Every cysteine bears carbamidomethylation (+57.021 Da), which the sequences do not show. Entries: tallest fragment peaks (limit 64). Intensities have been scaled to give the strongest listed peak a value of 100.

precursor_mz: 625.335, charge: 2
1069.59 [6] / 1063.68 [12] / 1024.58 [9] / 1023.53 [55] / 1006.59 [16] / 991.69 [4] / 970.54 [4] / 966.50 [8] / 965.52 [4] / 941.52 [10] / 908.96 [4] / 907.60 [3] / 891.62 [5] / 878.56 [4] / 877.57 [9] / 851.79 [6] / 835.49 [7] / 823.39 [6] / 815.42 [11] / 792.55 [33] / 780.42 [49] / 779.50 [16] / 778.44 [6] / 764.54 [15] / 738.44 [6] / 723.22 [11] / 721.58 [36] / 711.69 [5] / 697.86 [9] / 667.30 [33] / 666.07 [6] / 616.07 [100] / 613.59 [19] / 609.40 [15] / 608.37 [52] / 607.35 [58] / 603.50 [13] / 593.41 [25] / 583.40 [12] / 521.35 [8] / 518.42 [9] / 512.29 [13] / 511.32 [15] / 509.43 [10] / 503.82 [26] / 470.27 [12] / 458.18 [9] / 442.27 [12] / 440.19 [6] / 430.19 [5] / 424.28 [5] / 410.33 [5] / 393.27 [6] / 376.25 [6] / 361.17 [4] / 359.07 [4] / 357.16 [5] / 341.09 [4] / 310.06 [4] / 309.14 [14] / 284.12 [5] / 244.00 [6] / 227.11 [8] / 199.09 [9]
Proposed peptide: LIGWLNEDQR(+6.02) - 0.99
Modifications: a heavy SILAC label on R10
Calculated mass: 1248.6558 Da
Backbone bonds with an ion: 7 of 9
Source protein: E3 ubiquitin-protein ligase listerin (LTN1, O94822)
Position in protein: 666-675
Taxon: Homo sapiens
Precursor neutral mass: 1248.655 Da
Peak assignments: prec-H2O^2 616.07, y(8) 1023.53, y(6) 780.42, y(5) 667.30, y(2) 309.14, b(4) 470.27, b(5) 583.40, a(4) 442.27, b(8) 941.52, y(8) 13C 1024.58, a(2) 199.09, y(7) 966.50, b(2) 227.11, b(9) 1069.59, y(3) 424.28, b(3) 284.12

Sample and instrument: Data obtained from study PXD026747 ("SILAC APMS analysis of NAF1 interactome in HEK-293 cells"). The biological material was derived from Homo sapiens. Affinity purification of GFP-tagged H/ACA RNP proteins (NAF1, NHP2, GAR1) from inducible HEK293 cells with SILAC labelling against control cells without the tagged protein. The aim is to map the interactome and the assembly intermediates of box H/ACA RNPs. The sample: strain: Flp-In T-REx 293; material: cells; time: 3 h induction. Protein cleavage by trypsin. Measured on LTQ Orbitrap Elite. Expect fragment mass errors of up to 0.5 m/z.